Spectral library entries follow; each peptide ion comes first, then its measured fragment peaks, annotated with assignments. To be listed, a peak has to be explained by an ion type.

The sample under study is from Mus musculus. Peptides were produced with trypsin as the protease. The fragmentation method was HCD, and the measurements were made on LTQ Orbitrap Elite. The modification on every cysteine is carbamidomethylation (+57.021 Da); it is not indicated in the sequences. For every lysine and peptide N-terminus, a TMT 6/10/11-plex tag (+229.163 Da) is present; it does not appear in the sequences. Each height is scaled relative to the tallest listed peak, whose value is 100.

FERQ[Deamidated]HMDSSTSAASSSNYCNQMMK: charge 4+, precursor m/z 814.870
133.043	22	imm C(cam)
136.076	90	imm Y
157.061	10	internal SS-H2O
175.072	10	internal SS
202.083	9	internal SN
230.171	50	whole tag
243.109	9	internal NQ
275.081	12	internal CN
376.276	76	y1
507.317	100	y2
587.780	35	b7(2+)
631.297	9	b8(2+)
638.358	60	y3
674.813	14	b9(2+)
716.331	14	b10-H2O(2+)
725.337	20	b10(2+)
749.388	14	y4-NH3
759.848	37	b11-H2O(2+)
766.418	19	y4
768.853	53	b11(2+)
795.366	20	b12-H2O(2+)
804.372	49	b12(2+)
839.890	37	b13(2+)
874.401	15	b14-H2O(2+)
880.460	20	y5
883.405	15	b14(2+)
918.416	10	b15-NH3(2+)
1027.463	14	b17(2+)
1040.493	11	y6
Probability correct: 90%

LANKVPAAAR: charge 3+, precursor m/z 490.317
112.087	9	imm R-NH3
158.093	12	y1-NH3
175.119	53	y1
230.170	100	whole tag
240.134	12	internal PAA
315.259	11	a1
343.255	16	b1
414.294	10	b2
443.301	28	b4(2+)
468.258	9	y5-NH3
485.284	36	y5
492.835	25	b5(2+)
528.333	15	b3
563.846	10	y9(2+)
576.879	13	b7(2+)
577.382	13	b7(2+) isotope
584.351	7	y6
Probability correct: 99%